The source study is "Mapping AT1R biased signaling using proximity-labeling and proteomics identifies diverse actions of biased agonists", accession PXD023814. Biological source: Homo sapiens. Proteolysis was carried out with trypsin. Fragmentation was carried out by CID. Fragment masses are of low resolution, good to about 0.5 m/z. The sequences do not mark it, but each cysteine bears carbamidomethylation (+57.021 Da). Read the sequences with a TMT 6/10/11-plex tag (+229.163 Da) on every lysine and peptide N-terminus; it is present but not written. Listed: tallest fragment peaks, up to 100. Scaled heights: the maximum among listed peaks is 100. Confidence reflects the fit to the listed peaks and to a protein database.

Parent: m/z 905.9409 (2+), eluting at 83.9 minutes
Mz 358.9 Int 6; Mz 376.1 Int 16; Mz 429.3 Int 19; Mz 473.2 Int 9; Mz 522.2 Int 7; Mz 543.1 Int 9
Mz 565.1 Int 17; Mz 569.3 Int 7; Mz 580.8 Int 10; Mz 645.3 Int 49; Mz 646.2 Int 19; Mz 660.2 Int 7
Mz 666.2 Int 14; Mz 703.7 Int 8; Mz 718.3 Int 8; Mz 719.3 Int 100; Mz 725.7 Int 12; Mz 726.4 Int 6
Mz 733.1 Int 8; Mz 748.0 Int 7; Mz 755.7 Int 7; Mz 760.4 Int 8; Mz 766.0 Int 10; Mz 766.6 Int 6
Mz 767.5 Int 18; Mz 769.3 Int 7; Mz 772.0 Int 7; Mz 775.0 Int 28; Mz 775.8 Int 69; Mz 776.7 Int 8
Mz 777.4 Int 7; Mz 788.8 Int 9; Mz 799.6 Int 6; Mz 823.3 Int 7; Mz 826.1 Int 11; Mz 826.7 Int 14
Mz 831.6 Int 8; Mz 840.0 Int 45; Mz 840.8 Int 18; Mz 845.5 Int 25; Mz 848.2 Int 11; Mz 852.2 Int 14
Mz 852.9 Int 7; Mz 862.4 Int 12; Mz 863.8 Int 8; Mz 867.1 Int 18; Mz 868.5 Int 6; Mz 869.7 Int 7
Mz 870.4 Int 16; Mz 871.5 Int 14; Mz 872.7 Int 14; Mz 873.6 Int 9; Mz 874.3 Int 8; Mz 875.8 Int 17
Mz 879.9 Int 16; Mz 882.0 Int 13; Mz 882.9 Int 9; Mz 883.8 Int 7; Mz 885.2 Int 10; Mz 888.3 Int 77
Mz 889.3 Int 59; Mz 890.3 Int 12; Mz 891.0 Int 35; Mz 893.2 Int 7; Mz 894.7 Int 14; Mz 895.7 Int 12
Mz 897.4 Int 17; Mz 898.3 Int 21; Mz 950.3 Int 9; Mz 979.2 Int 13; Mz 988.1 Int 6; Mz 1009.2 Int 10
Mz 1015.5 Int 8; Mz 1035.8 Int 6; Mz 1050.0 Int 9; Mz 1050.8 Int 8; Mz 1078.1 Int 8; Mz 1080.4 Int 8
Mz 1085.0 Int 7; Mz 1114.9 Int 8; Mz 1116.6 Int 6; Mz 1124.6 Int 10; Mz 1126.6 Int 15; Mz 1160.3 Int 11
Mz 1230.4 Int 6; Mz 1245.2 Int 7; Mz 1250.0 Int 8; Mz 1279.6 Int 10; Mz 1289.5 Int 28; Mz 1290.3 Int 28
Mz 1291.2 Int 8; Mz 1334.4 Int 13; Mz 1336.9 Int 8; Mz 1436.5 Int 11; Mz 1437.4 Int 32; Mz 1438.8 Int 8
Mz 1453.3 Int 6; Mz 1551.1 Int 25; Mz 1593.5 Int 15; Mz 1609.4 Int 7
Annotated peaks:
| m/z | ion |
|---|---|
| 522.2 | y(4) |
| 950.3 | y(8) |
| 565.1 | b(3) |
| 1289.5 | b(10) |
| 1436.5 | b(11) |
| 862.4 | y(7)-NH3 |
| 1290.3 | b(10) M+1 |
Leading candidate: SM(ox)TPAQADLEFLEN
Est. probability: 0.70
Competing matches: nothing close